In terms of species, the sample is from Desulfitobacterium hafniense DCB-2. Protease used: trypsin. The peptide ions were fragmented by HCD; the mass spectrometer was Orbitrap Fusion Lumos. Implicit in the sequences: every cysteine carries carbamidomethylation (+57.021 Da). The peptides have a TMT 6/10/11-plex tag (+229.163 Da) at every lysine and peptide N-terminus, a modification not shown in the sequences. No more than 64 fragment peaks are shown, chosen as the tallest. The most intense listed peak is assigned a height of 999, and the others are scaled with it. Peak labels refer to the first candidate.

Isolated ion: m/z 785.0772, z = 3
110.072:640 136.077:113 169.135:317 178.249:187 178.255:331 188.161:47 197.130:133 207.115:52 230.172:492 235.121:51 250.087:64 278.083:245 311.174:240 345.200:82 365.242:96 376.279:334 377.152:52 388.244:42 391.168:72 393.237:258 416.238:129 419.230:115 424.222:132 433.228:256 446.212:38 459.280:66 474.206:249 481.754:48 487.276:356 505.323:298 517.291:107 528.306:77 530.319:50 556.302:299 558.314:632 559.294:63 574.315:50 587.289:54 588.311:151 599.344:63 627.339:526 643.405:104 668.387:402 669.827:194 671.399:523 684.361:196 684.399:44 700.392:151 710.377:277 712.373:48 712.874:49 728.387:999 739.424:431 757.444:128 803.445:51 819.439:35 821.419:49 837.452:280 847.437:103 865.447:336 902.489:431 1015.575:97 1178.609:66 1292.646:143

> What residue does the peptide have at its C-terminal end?
K, lysine.

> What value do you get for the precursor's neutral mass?
Multiplying (m/z − 1.00728) by 3 gives a neutral mass of 2352.210 Da.

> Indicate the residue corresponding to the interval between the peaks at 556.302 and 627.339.
Here the gap is 71.037, a match for alanine (A) with its residue mass of 71.037.

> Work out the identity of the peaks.
376.279 -> y1 +K, 505.323 -> y2 +E, 668.387 -> y3 +Y, 739.424 -> y4 +A, 902.489 -> y5 +Y, 1015.575 -> y6 +I, 1178.609 -> y7 +M(diox), 1292.646 -> y8 +N, 393.237 -> b1 +Y, 556.302 -> b2 +Y, 627.339 -> b3 +A, 728.387 -> b4 +T, 865.447 -> b5 +H, 433.228 -> b5 2+, 481.754 -> b6 2+ +P, 588.311 -> b8 2+ +VN, 669.827 -> b9 2+ +M(diox), 710.377 -> b4-H2O, 847.437 -> b5-H2O, 424.222 -> b5-H2O 2+, 365.242 -> a1, 528.306 -> a2, 599.344 -> a3, 700.392 -> a4, 837.452 -> a5, 169.135 -> internal PV-CO, 197.130 -> internal PV, 235.121 -> internal HP, 250.087 -> internal NM(diox)-CO, 278.083 -> internal NM(diox), 311.174 -> internal PVN, 377.152 -> internal VNM(diox), 391.168 -> internal NM(diox)I, 474.206 -> internal PVNM(diox), 587.289 -> internal PVNM(diox)I, 110.072 -> imm H, 136.077 -> imm Y, 230.172 -> tag ion

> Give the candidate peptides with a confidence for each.
YYATHPVNM(diox)IYAYEK
Match confidence: 0.90

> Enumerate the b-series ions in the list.
b1, b2, b3, b4, b5, b6, b8 and b9.

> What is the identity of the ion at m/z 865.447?
Peak m/z 865.447 -> b5: the first 5 residues (YYATH), charge 1+.

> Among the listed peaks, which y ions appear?
y1, y2, y3, y4, y5, y6, y7 and y8.